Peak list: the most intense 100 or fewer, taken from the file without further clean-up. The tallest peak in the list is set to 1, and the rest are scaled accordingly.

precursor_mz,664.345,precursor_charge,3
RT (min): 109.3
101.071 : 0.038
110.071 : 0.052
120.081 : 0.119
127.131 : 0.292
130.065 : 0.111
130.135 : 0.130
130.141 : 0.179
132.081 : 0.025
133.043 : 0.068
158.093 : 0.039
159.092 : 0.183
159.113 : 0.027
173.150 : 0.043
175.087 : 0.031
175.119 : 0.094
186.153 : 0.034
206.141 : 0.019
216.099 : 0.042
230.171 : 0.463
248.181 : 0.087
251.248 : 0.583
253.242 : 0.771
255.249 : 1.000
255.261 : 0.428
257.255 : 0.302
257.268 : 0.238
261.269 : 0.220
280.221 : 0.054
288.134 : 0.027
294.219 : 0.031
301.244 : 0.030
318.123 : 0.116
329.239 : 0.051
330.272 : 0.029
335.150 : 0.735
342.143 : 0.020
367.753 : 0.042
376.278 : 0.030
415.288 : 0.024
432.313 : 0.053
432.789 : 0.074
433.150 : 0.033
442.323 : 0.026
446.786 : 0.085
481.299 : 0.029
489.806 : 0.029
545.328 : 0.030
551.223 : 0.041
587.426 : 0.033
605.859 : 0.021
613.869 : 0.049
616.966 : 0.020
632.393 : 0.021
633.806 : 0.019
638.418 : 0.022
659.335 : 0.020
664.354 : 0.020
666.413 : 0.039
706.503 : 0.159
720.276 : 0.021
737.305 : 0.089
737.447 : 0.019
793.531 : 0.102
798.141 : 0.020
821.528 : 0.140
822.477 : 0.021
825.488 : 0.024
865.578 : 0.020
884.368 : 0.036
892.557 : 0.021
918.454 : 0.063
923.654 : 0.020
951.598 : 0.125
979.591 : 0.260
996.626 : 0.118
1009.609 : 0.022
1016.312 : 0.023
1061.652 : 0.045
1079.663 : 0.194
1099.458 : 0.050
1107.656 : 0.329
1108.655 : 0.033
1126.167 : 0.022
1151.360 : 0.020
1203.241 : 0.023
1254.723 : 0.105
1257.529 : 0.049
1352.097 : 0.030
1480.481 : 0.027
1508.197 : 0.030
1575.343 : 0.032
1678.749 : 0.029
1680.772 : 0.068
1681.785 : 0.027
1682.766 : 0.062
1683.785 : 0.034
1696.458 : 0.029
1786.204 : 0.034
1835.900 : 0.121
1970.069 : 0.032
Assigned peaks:
y1: 175.119
y2: 335.150
y4: 551.223
y5: 737.305
y6: 884.368
y8: 1099.458
y10: 1257.529
b1: 587.426
b1++: 294.219
b2++: 367.753
b3: 821.528
b4: 892.557
b4++: 446.786
b5: 979.591
b6: 1107.656
b7: 1254.723
y1-NH3: 158.093
y2-NH3: 318.123
y3-NH3: 433.150
y5-NH3: 720.276
b5-H2O++: 481.299
b6-H2O++: 545.328
a2: 706.503
a3: 793.531
a5: 951.598
a6: 1079.663
imm Q: 101.071
imm F: 120.081
imm C(cam): 133.043
imm W: 159.092
tag ion: 230.171
reporter: 127.131
reporter: 130.135
reporter: 130.141
b6 isotope: 1108.655
First choice: [TMT6plex]-K[TMT6plex]FSASQFWTDC[Carbamidomethyl]R, confident
Molecular formula: C84[13C]8H137N21[15N]2O24S
Share of listed intensity explained: 44%
Backbone bonds with an ion: 10 of 11
Taxon: Cyprinodon variegatus
Observed mass: 1990.013 Da
Residues whose order the peaks leave open: T9-D10

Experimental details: Source organism: Cyprinodon variegatus. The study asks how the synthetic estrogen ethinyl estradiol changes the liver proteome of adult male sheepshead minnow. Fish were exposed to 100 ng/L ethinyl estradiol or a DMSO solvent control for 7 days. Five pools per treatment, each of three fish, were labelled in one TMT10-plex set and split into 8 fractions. Proteolysis: trypsin. The mass spectrometer used for acquisition was LTQ Orbitrap Elite.